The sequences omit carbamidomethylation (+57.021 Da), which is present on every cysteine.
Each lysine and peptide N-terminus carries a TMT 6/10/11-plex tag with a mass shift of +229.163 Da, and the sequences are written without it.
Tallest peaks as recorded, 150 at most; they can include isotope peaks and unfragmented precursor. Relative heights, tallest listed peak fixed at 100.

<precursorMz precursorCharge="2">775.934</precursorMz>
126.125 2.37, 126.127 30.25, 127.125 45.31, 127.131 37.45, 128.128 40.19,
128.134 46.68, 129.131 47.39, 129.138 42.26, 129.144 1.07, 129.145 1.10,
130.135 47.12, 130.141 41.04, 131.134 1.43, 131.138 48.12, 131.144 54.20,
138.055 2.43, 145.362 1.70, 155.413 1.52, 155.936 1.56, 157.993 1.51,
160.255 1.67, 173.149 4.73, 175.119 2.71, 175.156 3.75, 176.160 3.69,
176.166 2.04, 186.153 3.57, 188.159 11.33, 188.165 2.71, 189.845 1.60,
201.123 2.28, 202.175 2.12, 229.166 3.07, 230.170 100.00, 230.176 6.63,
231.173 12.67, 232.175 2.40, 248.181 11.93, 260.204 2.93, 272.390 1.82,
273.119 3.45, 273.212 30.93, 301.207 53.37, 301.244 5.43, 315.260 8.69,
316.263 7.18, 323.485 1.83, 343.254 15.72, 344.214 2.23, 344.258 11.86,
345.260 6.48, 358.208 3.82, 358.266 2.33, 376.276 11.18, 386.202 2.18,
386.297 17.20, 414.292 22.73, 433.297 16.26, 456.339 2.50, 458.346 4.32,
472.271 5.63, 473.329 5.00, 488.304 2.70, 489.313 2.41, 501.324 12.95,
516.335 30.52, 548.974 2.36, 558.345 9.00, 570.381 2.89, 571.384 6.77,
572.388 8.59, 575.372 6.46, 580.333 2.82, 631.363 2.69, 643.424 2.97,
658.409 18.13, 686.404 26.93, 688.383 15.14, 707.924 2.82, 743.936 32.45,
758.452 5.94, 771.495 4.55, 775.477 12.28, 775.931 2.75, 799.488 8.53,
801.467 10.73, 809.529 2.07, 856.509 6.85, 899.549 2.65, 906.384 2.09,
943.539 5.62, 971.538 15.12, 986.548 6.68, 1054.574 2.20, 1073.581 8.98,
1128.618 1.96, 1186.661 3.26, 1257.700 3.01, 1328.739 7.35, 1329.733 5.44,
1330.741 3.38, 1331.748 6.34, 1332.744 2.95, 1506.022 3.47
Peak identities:
y1	376.276
y2	433.297
y3	580.333
b1	301.207
b2	414.292
b3	501.324
b4	558.345
b5	686.404
b6	799.488
b7	856.509
b8	971.538
y1-18	358.266
y3-64	516.335
y4-64	631.363
y5-64	688.383
y6-64	801.467
y8-64	986.548
y9-64	1073.581
y10-64	1186.661
b9-64	1054.574
a1	273.212
a2	386.297
a3	473.329
a5	658.409
a6	771.495
a8	943.539
precursor-64^2	743.936
precursor^2	775.931
SGQ internal	273.119
ISGQ internal	386.202
intact tag	230.170
reporter ion	126.125
reporter ion	126.127
reporter ion	127.125
reporter ion	127.131
reporter ion	128.128
reporter ion	128.134
reporter ion	129.131
reporter ion	129.138
reporter ion	129.144
reporter ion	129.145
reporter ion	130.135
reporter ion	130.141
reporter ion	131.134
reporter ion	131.138
reporter ion	131.144
intact tag 13C	231.173
intact tag 13C2	232.175
Candidates, best first:
#1 AISGQLGDM[Oxidation]GK: 99%
Theoretical neutral mass: 1549.8540 Da | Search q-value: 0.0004 | From protein: Protein piccolo (Pclo, Q9JKS6) | Location: 1065-1075 | Order taken from the database: none

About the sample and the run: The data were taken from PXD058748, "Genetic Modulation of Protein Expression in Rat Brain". This one is from Rattus norvegicus. Recorded for this sample: material: whole brain. Proteins were proteolysed with trypsin. The measurements used Orbitrap Fusion as the mass spectrometer and HCD for fragmentation.